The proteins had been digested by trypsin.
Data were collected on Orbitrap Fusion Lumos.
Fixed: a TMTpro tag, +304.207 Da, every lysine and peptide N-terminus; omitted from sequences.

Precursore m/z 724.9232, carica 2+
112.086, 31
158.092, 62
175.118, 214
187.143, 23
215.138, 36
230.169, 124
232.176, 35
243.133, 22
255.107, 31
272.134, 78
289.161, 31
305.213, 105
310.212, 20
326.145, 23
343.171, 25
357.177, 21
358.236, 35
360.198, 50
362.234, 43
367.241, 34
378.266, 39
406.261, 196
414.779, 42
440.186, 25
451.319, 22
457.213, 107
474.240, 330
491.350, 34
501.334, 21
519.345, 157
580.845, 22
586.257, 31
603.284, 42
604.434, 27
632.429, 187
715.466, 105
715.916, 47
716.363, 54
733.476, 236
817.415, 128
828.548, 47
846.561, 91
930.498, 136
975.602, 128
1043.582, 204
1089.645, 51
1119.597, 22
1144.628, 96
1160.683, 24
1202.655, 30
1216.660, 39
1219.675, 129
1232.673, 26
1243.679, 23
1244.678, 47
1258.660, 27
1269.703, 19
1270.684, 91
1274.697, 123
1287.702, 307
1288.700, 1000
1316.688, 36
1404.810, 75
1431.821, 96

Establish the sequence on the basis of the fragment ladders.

Precursor: m/z 724.9232; charge: 2+; neutral mass: 1447.832 Da.

y series, reading in from the C-terminus, initial value water plus a proton (19.018):
y1 175.118: +156.100 = R
y2 289.161: +114.043 = N
y3 360.198: +71.037 = A
y4 474.240: +114.042 = N
y5 603.284: +129.044 = E
y6 716.363: +113.079 = L/I
y7 817.415: +101.052 = T
y8 930.498: +113.083 = L/I
y9 1043.582: +113.084 = L/I
MH+ - last y ion: 405.26 = T with the terminal +304.21

Series: b; read from: N-terminus; start: a proton (1.007):
b1 406.261: +405.254 = T with the terminal +304.21
b2 519.345: +113.084 = L/I
b3 632.429: +113.084 = L/I
b4 733.476: +101.047 = T
b5 846.561: +113.085 = L/I
b6 975.602: +129.041 = E
b7 1089.645: +114.043 = N
b8 1160.683: +71.038 = A
Difference between MH+ less water and the last b ion: 270.15 = maybe N + R; order not shown

The peptide assignment is TLLTIENANR, for which the calculated mass is 1447.832 Da. The ladders do not distinguish L from I.

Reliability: confident, 99%
Matched peaks:
112.086 imm(R-17)
158.092 y1-17
175.118 y1
187.143 internal LT-28
215.138 internal LT
243.133 internal IE
272.134 y2-17
289.161 y2
305.213 intact tag
343.171 y3-17
357.177 internal IEN
360.198 y3
378.266 a1
406.261 b1
457.213 y4-17
474.240 y4
491.350 a2
501.334 b2-18
519.345 b2
586.257 y5-17
603.284 y5
604.434 a3
632.429 b3
715.466 b4-18
715.916 precursor-18^2
716.363 y6
733.476 b4
817.415 y7
828.548 b5-18
846.561 b5
930.498 y8
975.602 b6
1043.582 y9
1089.645 b7
1160.683 b8